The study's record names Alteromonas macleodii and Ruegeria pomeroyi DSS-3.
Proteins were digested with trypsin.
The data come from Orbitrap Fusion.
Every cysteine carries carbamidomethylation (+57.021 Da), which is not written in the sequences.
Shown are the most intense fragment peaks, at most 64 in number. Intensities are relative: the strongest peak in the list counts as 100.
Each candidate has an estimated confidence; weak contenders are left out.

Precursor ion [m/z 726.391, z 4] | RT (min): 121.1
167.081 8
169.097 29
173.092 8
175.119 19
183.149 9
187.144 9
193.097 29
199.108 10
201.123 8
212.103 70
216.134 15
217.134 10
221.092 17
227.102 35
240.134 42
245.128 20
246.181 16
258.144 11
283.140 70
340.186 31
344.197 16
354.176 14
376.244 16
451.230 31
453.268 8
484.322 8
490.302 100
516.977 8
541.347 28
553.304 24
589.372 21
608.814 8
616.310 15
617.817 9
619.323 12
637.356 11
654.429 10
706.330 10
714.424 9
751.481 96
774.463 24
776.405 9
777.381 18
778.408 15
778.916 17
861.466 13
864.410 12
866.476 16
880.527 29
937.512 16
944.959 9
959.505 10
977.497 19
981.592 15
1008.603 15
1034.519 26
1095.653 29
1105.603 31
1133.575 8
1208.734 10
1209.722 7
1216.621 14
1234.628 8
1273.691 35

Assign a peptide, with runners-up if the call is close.
GYEDKLASLGVTLPNAPAPAANYVPFVK
ID confidence: 99%
Could also be: none

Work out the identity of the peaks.
a2 = 193.097; b2 = 221.092; internal APA = 240.134; y2 = 246.181; internal SLG = 258.144; internal PNA = 283.140; internal VPF = 344.197; internal NAPA = 354.176; internal PNAPA = 451.230; y4 = 490.302; y10^2 = 553.304; y5 = 589.372; b12-H2O^2 = 608.814; internal PAANYV = 616.310; b12^2 = 617.817; y12^2 = 637.356; b7 = 777.381; y15^2 = 778.408; y15^2 isotope = 778.916; b8 = 864.410; y7 = 866.476; y8 = 937.512; b9 = 977.497; b10 = 1034.519; y10 = 1105.603; b11 = 1133.575; b12-H2O = 1216.621; b12 = 1234.628; y12 = 1273.691